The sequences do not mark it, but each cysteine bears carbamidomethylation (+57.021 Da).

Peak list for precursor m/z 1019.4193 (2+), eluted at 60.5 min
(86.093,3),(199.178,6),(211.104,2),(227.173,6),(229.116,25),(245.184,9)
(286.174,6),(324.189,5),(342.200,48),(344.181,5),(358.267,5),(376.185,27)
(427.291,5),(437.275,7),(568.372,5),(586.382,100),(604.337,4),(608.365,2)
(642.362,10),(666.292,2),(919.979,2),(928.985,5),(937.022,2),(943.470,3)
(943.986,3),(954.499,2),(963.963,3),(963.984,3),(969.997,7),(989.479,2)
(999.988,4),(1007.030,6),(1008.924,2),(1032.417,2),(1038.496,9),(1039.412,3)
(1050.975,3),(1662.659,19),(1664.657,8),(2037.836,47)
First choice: SAPSPGGQGGMGGMGGMGGMPPY
Confidence in the match: low
Neutral mass: 2036.824 Da
Labelled peaks:
(86.093,3) unassigned,(199.178,6) unassigned,(211.104,2) unassigned,(227.173,6) unassigned,(229.116,25) unassigned,(245.184,9) unassigned
(286.174,6) unassigned,(324.189,5) unassigned,(342.200,48) unassigned,(344.181,5) unassigned,(358.267,5) unassigned,(376.185,27) y3
(427.291,5) unassigned,(437.275,7) unassigned,(568.372,5) unassigned,(586.382,100) unassigned,(604.337,4) unassigned,(608.365,2) unassigned
(642.362,10) unassigned,(666.292,2) unassigned,(919.979,2) unassigned,(928.985,5) unassigned,(937.022,2) unassigned,(943.470,3) unassigned
(943.986,3) unassigned,(954.499,2) unassigned,(963.963,3) unassigned,(963.984,3) unassigned,(969.997,7) unassigned,(989.479,2) unassigned
(999.988,4) unassigned,(1007.030,6) unassigned,(1008.924,2) unassigned,(1032.417,2) unassigned,(1038.496,9) unassigned,(1039.412,3) unassigned
(1050.975,3) unassigned,(1662.659,19) b20,(1664.657,8) unassigned,(2037.836,47) prec

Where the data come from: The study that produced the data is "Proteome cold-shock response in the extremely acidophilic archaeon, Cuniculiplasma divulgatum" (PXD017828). Species of origin: Cuniculiplasma divulgatum. Sample details: strain: S5 (JCM 30642T); material: cells; medium: modified DSMZ medium 88. Proteolysis was carried out with trypsin.